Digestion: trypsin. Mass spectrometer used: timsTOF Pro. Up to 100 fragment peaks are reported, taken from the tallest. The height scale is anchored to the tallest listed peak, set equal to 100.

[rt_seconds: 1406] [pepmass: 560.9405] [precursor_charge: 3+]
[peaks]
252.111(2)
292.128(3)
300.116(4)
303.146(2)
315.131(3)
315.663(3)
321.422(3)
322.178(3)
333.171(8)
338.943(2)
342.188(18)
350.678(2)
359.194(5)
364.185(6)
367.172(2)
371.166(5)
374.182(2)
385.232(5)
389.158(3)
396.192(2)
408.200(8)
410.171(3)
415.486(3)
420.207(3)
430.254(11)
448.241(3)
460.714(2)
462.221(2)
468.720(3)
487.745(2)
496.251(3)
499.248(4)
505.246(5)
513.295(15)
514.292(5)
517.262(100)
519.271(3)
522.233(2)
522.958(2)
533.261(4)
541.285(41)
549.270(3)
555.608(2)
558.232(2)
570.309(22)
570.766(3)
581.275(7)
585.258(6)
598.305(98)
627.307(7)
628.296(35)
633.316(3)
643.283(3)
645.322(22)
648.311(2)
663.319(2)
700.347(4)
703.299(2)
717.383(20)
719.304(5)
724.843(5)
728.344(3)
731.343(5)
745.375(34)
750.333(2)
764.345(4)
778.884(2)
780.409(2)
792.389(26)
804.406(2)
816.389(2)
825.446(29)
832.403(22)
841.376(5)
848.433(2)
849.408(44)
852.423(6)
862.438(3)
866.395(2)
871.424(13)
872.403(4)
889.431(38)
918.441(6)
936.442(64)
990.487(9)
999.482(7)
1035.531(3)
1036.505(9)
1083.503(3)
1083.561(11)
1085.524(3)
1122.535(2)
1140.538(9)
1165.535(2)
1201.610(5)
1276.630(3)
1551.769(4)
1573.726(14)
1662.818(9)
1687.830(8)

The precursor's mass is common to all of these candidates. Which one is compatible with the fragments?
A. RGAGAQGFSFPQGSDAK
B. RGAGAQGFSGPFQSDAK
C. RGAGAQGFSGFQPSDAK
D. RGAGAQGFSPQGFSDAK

Option: C; peptide: RGAGAQGFSGFQPSDAK.

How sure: 0.99
Labelled peaks: y5 (517.262); b7 (598.305); y9 (936.442); y8 (849.408); b6 (541.285); b10 (889.431); y6-NH3 (628.296); b8 (745.375); y7 (792.389); b9 (832.403); y6 (645.322); a7 (570.309); a8 (717.383); b4 (342.188); b10-H2O (871.424); y11 (1140.538); b11 (1036.505); y3 (333.171); b9-NH3++ (408.200); b7-NH3 (581.275); y6-H2O (627.307); y9-H2O (918.441); b8-H2O++ (364.185); y10-H2O++ (533.261); y5-H2O (499.248); b10-NH3 (872.403); internal GFS (292.128); y4 (420.207); y11++ (570.766); y9++ (468.720); y10 (1083.503); b8-NH3 (728.344); a9 (804.406); b5-NH3 (396.192); y11-H2O (1122.535)